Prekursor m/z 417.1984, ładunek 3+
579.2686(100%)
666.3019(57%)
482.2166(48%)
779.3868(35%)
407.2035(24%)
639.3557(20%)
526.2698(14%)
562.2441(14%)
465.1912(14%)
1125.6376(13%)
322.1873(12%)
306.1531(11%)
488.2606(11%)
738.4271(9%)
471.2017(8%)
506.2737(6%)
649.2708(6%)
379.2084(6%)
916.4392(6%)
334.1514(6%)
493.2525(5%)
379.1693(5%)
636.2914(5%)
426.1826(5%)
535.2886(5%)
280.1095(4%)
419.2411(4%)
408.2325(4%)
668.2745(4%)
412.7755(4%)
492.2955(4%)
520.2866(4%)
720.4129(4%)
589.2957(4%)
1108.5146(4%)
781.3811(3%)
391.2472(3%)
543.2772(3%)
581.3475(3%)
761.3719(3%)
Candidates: {"M[Oxidation]SVHLSPC[Carbamidomethyl]FR": "99%"}
Modified residues: oxidation on M1 and carbamidomethylation on C8; Chemical formula: C53H84N16O15S2; Calculated mass: 1248.5743 Da; Error: -0.8 ppm; Bonds covered: 6 of 9; Observed mass: 1248.573 Da; Residues the ladder does not order: M1-V3, F9-R10
Fragment annotation: 306.1531 y7+++; 322.1873 y2; 407.2035 b4-CH4SO; 465.1912 y3-NH3; 471.2017 b4; 482.2166 y3; 520.2866 b5-CH4SO; 562.2441 y4-NH3; 579.2686 y4; 649.2708 y5-NH3; 666.3019 y5; 761.3719 y6-H2O; 779.3868 y6; 916.4392 y7

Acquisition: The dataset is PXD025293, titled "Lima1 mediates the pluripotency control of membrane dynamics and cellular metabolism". organism=Mus musculus. Experimental condition: treatment: proximity-dependent biotinylation of Lima1 interactors; extract: anti-biotin antibody enrichment of biotinylated peptides. The digestion used trypsin. The instrument used was timsTOF Pro. Peaks come from MaxQuant's processed lists, in which most multiply charged fragments are given as 1+.